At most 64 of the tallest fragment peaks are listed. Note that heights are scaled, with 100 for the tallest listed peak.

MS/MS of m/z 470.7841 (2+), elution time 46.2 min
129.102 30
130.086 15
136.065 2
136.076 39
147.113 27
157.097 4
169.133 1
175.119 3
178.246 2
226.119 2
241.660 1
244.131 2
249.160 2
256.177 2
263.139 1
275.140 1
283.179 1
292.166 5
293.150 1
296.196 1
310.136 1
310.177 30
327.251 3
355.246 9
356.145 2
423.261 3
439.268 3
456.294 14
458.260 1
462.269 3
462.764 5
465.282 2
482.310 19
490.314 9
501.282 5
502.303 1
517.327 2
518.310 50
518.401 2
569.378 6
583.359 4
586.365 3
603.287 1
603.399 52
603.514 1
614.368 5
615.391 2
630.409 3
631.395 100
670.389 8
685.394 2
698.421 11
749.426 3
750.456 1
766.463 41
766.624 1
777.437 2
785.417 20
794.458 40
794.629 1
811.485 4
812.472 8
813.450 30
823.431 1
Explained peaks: 129.10 y1-H2O | 130.09 y1-NH3 | 136.08 imm. Y | 147.11 y1 | 256.18 b2 | 263.14 VY internal | 292.17 y2-H2O | 293.15 y2-NH3 | 310.18 y2 | 327.25 a3 | 355.25 b3 | 423.26 y3 | 462.27 p-NH3++ | 490.31 a4 | 501.28 b4-NH3 | 518.31 b4 | 603.40 a5 | 614.37 b5-NH3 | 631.40 b5 | 685.39 y5 | 766.46 a6 | 777.44 b6-NH3 | 794.46 b6
Peptide matches:
  RVVYLYK (confidence 0.99)
Modified residues: none
Molecular formula: C46H73N11O10
Error: -0.6 ppm
Matched intensity: 72%
Bond coverage: 5 of 6
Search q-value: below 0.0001
Protein match: Large ribosomal subunit protein eL33 (rpl-35A, P49180)
Precursor neutral mass: 939.554 Da
Order taken from the database: R1-V2
Looks chimeric with: GVDSTPPLR (2+), giving 157.10 b2 | 175.12 y1 | 482.31 y4 | 583.36 y5 | 670.39 y6 | 785.42 y7

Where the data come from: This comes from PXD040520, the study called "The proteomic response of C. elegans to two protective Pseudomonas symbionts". Sample source (organism): Caenorhabditis elegans. Conditions of this sample: material: whole body; genotype: wild type; treatment: Escherichia coli OP50 (control); time: 12 h post L4 (young adult); medium: peptone-free medium plates. The digesting enzyme was trypsin. Instrument: Orbitrap Fusion Lumos (fragmentation by HCD).